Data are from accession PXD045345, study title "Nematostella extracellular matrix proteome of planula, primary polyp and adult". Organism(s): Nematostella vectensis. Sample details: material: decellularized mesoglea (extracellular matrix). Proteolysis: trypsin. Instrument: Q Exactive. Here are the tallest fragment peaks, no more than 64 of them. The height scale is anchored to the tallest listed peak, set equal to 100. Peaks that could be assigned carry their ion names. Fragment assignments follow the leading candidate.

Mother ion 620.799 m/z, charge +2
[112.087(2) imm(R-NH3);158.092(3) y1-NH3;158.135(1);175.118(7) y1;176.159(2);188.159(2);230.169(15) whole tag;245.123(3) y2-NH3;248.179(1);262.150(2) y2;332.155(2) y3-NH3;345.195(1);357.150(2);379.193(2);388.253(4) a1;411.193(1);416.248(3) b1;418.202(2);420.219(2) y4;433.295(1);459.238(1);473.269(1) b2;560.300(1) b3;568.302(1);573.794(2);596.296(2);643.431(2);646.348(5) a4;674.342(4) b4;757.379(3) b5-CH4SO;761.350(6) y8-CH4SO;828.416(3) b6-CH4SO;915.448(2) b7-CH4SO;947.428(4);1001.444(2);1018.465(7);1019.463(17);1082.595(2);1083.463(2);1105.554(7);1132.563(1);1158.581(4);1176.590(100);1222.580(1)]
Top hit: (tmt)-WGSNM(ox)ASSR (prob. 90%)
PTMs: a TMT 6/10/11-plex tag on the N-terminus and oxidation on M5 | Chemical formula: C48[13C]4H82N15[15N]O17S | Calculated mass: 1239.5869 Da | Cleavages seen: 7 of 8 | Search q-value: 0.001 | Stretches of unproven order: A6-S7